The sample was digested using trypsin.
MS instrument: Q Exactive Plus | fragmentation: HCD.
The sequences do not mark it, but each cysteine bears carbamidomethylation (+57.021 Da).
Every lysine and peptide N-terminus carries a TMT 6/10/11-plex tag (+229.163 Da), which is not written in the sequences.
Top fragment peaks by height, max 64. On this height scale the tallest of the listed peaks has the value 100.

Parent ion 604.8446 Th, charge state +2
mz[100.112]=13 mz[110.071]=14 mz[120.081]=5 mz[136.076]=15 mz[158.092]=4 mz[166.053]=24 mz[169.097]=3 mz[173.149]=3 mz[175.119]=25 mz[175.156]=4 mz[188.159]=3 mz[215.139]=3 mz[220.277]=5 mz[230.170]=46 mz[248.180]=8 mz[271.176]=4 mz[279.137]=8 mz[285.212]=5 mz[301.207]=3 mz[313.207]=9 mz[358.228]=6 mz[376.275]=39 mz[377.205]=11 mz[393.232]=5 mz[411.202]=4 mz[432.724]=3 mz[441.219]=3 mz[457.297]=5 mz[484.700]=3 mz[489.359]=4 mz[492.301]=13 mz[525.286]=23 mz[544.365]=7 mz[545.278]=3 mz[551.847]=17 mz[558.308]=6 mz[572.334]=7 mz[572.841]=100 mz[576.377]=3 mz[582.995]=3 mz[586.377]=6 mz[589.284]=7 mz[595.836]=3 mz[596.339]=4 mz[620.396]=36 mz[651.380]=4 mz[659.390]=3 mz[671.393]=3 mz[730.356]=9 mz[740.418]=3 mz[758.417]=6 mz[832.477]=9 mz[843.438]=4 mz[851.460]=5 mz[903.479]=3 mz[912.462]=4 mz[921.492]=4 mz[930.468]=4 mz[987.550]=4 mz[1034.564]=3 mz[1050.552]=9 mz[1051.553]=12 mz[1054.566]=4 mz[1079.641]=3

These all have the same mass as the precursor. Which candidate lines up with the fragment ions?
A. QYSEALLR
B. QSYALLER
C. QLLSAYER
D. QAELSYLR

Candidate D. Count the b and y ions that match: 5 for A, 4 for B, 4 for C and 9 for D.

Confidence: 0.99
Annotated peaks: Y immonium at 136.076; y1-NH3 at 158.092; y1 at 175.119; whole tag at 230.170; y2-NH3 at 271.176; b1 at 358.228; b3 at 558.308; parent-H2O^2 at 595.836; parent-NH3^2 at 596.339; y5 at 651.380; b4 at 671.393; b5-H2O at 740.418; b5 at 758.417; y7 at 851.460; b6-H2O at 903.479; b6 at 921.492; b7 at 1034.564